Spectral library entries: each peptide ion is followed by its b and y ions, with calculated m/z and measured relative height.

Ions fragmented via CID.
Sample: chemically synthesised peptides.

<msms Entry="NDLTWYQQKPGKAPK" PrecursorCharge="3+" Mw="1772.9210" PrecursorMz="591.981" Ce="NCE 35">
<masses>222.1525 230.0771 244.1656 299.1896 315.2027 343.1612 363.2371 427.2664 443.2976 444.2089 491.2956 500.3191 572.8273 589.2855 597.3719 630.2882 665.8669 666.3226 716.3908 725.4669 730.3701 772.9328 793.3515 814.4150 830.4463 853.5254 921.4101 981.5840 1049.4686 1144.6473 1177.5636 1459.7328</masses>
<heights>1 9 1 1 2 14 1 5 1 8 4 1 26 1 4 1 61 61 100 1 1 69 1 1 9 1 1 1 1 1 1 1</heights>
<ion>"y4++" "b2" "y2" "y6++" "y3" "b3" "y7++" "y8++" "y4" "b4" "y9++" "y5" "y10++" "b9++" "y6" "b5" "y11++" "b11++" "y12++" "y7" "b12++" "y13++" "b6" "b14++" "y14++" "y8" "b7" "y9" "b8" "y10" "b9" "b12"</ion>
</msms>

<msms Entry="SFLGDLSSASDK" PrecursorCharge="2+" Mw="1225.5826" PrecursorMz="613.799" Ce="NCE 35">
<masses>235.1077 262.1397 348.1918 349.1718 354.1821 405.2133 411.6956 420.2089 440.2064 496.7484 507.2409 520.2402 570.2826 594.2729 633.3243 707.3570 720.3563 807.3883 822.3840 878.4254 879.4054 965.4575 992.4895 1080.4844 1139.5579</masses>
<heights>26 2 15 8 1 4 1 4 1 42 17 10 6 33 10 20 9 4 19 5 100 2 67 2 1</heights>
<ion>"b2" "y2" "b3" "y3" "y7++" "b4" "y8++" "y4" "y9++" "y10++" "y5" "b5" "y11++" "y6" "b6" "y7" "b7" "b8" "y8" "b9" "y9" "b10" "y10" "b11" "y11"</ion>
</msms>

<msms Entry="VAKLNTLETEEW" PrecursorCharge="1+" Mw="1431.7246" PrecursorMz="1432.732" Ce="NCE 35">
<masses>412.2918 463.1823 526.3348 564.2300 627.3824 693.2726 740.4665 806.3567 869.5091 907.4044 970.5568 1021.4473 1099.5994 1134.5314 1228.6420 1262.6263 1333.6635</masses>
<heights>1 1 3 1 6 1 16 3 27 1 18 2 47 3 100 24 3</heights>
<ion>"b4" "y3" "b5" "y4" "b6" "y5" "b7" "y6" "b8" "y7" "b9" "y8" "b10" "y9" "b11" "y10" "y11"</ion>
</msms>

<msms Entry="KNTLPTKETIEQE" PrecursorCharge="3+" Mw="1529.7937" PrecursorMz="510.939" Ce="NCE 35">
<masses>148.0604 229.1421 243.1452 276.1190 328.1923 344.1928 392.2398 405.1616 438.7191 457.2769 489.2429 518.2457 537.7693 563.8270 594.3113 619.2933 628.3483 644.8352 655.3774 692.3776 701.8566 748.3359 783.4723 876.4309 912.5149 977.4786 1013.5626 1074.5314 1126.6466 1255.6892</masses>
<heights>4 1 1 8 1 1 1 6 4 9 4 2 1 22 1 8 28 1 2 100 7 1 1 1 1 1 1 1 1 1</heights>
<ion>"y1" "b4++" "b2" "y2" "b6++" "b3" "b7++" "y3" "y7++" "b4" "y8++" "y4" "y9++" "b10++" "y10++" "y5" "b11++" "y11++" "b6" "b12++" "y12++" "y6" "b7" "y7" "b8" "y8" "b9" "y9" "b10" "b11"</ion>
</msms>

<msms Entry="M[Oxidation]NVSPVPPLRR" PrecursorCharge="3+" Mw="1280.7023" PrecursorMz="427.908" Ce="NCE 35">
<masses>166.1137 175.1190 222.6557 262.0856 271.1821 319.7085 331.2201 361.1540 369.2427 417.7690 444.3041 448.1860 461.2851 510.8193 541.3569 545.2388 567.8408 638.4097 644.3073 741.3600</masses>
<heights>1 1 1 18 1 25 1 28 2 37 1 3 100 58 3 1 19 4 3 1</heights>
<ion>"y2++" "y1" "y3++" "b2" "y4++" "y5++" "y2" "b3" "y6++" "y7++" "y3" "b4" "y8++" "y9++" "y4" "b5" "y10++" "y5" "b6" "b7"</ion>
</msms>